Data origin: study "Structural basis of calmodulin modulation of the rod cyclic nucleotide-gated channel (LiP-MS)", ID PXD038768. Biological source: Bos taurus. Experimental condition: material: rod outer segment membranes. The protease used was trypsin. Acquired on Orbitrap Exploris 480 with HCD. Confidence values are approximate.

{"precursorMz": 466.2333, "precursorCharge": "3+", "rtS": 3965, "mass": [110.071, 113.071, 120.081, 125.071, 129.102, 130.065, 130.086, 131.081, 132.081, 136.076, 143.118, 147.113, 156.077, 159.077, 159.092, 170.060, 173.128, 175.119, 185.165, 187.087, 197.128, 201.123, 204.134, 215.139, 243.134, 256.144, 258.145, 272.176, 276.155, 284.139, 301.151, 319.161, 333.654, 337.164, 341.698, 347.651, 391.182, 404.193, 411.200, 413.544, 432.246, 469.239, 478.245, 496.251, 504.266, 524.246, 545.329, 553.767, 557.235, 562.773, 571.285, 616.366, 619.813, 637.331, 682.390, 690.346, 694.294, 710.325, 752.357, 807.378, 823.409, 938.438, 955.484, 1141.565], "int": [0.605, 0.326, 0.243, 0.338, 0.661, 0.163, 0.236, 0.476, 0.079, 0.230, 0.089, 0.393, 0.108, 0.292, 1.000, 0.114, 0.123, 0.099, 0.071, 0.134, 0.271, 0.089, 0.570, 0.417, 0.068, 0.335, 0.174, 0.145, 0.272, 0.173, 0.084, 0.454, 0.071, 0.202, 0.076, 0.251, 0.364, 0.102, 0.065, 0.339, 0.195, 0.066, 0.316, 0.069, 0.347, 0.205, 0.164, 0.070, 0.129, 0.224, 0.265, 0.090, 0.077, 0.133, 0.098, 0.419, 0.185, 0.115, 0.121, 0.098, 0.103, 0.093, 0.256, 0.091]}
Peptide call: GTPWGSEHLIN[Deamidated]GK [0.99]
PTMs: deamidation on N11 | Intensity explained: 55% | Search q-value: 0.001 | Taxon: Bos taurus | Stretches of unproven order: G1-T2, G5-E7
Fragment ions: 159.092 [imm(W)]; 129.102 [y1-H2O]; 110.071 [imm(H)]; 204.134 [y2]; 131.081 [a2]; 319.161 [y3]; 147.113 [y1]; 413.544 [y11³⁺]; 256.144 [int PW-CO]; 478.245 [y9²⁺]; 159.077 [b2]; 571.285 [y10²⁺]; 955.484 [y9]; 130.086 [y1-NH3]; 562.773 [y10-NH3²⁺]; 432.246 [y4]; 694.294 [int PWGSEH]; 284.139 [int PW]; 545.329 [y5]; 557.235 [int PWGSE]; 682.390 [y6]; 1141.565 [y10]; 301.151 [y3-H2O]; 619.813 [y11²⁺]; 341.698 [y6²⁺]; 469.239 [y9-H2O²⁺]